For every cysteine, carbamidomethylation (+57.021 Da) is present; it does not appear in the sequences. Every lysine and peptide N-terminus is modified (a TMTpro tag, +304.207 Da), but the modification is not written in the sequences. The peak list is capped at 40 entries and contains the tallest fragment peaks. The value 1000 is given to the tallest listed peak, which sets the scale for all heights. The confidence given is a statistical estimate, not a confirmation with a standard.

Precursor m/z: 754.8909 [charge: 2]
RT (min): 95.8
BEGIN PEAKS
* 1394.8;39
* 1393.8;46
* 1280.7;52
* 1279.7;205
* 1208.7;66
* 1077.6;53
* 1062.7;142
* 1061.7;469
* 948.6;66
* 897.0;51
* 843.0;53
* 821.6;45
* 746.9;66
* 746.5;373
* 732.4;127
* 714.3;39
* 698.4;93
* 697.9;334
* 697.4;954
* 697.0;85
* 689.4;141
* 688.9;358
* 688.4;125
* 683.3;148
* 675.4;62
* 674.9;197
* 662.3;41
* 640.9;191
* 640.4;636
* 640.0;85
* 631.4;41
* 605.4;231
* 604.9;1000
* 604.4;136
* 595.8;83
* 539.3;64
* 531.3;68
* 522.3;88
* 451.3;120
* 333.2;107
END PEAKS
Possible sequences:
  WIQDTIM(ox)ANP	very strong
PTMs: oxidation on M7 | Calculated monoisotopic mass: 1507.7666 Da | Explained intensity: 19% | Bond coverage: 8 of 9 | Neutral mass: 1507.767 Da
Marked peaks: 1061.7 [b6], 1279.7 [b8], 1062.7 [b6 13C], 604.4 [b2], 732.4 [b3], 948.6 [b5], 1208.7 [b7], 1280.7 [b8 13C], 1393.8 [b9], 662.3 [y6], 1394.8 [b9 13C]

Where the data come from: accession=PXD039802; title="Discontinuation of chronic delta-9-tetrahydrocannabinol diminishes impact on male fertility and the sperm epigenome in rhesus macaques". The sample comes from Macaca mulatta. Sample details: run type: fraction series; material: seminal fluid; mixed conditions: pre-THC, moderate THC, heavy THC and post-discontinuation samples plus pooled reference. Cleavage enzyme: trypsin. Recorded on Orbitrap Fusion. MS2 resolution: low (0.5 m/z tolerance).